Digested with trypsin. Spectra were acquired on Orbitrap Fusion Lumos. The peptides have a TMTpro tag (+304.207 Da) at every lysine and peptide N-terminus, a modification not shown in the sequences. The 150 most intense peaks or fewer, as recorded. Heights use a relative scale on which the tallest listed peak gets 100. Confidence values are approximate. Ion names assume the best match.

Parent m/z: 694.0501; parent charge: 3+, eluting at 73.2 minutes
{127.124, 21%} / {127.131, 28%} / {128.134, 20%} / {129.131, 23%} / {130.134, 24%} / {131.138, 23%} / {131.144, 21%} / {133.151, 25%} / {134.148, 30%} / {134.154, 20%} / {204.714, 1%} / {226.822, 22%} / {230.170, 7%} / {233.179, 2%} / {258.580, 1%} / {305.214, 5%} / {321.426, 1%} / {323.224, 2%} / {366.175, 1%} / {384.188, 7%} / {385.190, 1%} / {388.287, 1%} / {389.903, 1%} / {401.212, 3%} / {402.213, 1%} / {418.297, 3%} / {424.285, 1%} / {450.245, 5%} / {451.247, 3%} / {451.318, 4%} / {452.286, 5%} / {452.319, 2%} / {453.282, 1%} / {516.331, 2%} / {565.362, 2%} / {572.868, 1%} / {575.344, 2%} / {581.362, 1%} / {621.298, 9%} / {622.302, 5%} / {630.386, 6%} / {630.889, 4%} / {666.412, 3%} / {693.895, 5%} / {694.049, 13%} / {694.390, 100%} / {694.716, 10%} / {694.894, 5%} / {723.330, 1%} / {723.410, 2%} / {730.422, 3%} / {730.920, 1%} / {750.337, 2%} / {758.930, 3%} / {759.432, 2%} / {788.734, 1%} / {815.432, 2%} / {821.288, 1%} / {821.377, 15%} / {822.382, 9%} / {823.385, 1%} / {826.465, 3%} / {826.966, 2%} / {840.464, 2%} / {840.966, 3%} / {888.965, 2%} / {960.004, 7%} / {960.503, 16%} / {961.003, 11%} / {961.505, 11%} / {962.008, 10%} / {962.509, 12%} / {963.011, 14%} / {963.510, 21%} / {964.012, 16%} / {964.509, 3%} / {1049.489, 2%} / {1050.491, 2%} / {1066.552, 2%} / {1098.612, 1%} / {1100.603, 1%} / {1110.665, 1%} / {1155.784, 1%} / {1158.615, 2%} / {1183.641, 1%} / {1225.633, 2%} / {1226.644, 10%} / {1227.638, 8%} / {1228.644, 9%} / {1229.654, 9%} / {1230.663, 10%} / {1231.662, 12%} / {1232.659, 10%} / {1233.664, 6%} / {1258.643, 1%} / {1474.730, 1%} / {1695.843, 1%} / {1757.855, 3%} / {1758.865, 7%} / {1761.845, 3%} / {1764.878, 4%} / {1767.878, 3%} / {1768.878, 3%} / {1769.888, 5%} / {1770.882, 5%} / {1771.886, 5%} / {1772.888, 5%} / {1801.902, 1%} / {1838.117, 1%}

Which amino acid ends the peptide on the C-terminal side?
Residue: arginine (R).

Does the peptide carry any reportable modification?
None.

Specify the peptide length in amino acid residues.
Its length is 12 residues.

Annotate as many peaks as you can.
tag reporter 127.12 | tag reporter 127.13 | tag reporter 128.13 | tag reporter 129.13 | tag reporter 130.13 | tag reporter 131.14 | tag reporter 131.14 | tag reporter 133.15 | tag reporter 134.15 | tag reporter 134.15 | cleaved tag 305.21 | y3-NH3 384.19 | y3-NH3 13C 385.19 | y3 401.21 | y3 13C 402.21 | a1 424.29 | b1 452.29 | b3²⁺ 516.33 | b4²⁺ 572.87 | y5 621.30 | y5 13C 622.30 | b5²⁺ 630.39 | b5²⁺ 13C 630.89 | prec³⁺ 694.05 | b7²⁺ 730.42 | b7²⁺ 13C 730.92 | y6 750.34 | b8²⁺ 758.93 | b8²⁺ 13C 759.43 | y7 821.38 | y7 13C 822.38 | y7 13C2 823.39 | b9²⁺ 840.46 | b9²⁺ 13C 840.97 | y9 1049.49 | y9 13C 1050.49

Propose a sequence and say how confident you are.
FFKLDAEGYPER, 99%

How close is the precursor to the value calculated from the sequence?
The computed m/z is 694.0502; the error is therefore -0.1 ppm.

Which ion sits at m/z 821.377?
The peak at m/z 821.377 belongs to y7, i.e. the last 7 residues (AEGYPER), charge 1+.

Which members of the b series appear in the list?
b1, b3, b4, b5, b7, b8 and b9.